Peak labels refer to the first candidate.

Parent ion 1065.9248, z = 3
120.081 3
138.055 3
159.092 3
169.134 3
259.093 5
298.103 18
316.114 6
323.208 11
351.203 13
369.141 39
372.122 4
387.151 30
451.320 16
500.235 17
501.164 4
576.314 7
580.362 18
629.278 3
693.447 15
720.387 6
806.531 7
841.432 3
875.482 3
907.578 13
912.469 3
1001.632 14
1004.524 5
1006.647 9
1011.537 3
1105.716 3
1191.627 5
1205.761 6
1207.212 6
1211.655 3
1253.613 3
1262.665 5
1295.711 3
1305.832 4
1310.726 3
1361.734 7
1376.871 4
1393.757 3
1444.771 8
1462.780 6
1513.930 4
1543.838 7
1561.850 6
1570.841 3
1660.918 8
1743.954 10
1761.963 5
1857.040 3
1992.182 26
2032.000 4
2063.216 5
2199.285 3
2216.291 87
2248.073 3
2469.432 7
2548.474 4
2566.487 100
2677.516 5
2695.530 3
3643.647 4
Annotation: [(298.10, "b3-H2O+"), (316.11, "b3+"), (351.20, "int(PGPV)"), (369.14, "b4-H2O+"), (387.15, "b4+"), (451.32, "y1+"), (500.24, "b5+"), (580.36, "y2+"), (629.28, "b6+"), (693.45, "y3+"), (806.53, "y4+"), (907.58, "y5+"), (1006.65, "y6+"), (1105.72, "y7+"), (1207.21, "y22++"), (1305.83, "y9+"), (1376.87, "y10+"), (1513.93, "y11+"), (1992.18, "y17+"), (2063.22, "y18+"), (2199.29, "y20-H2O+")]
Top candidate: (+42.01)-GESALEPGPVPGAPAGGPVHAVTVVTLLEK(+304.21) (99%)
Mods: acetylation on the N-terminus and a TMTpro tag on K30
Formula: C138[13C]7H236N34[15N]2O44
Monoisotopic mass: 3194.7512 Da
Precursor mass error: +0.4 ppm
Explained intensity: 40%
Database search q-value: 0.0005
From protein: Caveolae-associated protein 3 (Cavin3, Q9Z1H9)
Location: 2-31
Organism: Rattus norvegicus
Observed mass: 3194.753 Da
Stretches of unproven order: G1-S3, P7-G8, P9-G12, P14-V19, V22-T23

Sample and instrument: The biological source of the sample is Rattus norvegicus. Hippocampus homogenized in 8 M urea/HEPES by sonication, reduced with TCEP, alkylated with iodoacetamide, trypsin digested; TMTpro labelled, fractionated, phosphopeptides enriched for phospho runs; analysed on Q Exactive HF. Sample conditions: material: hippocampus; time: aged (70 weeks old at start); tmt mix: ethanol gavage and water gavage rats; fraction: 1. Protein digestion was performed with trypsin. The mass spectrometer was Q Exactive HF.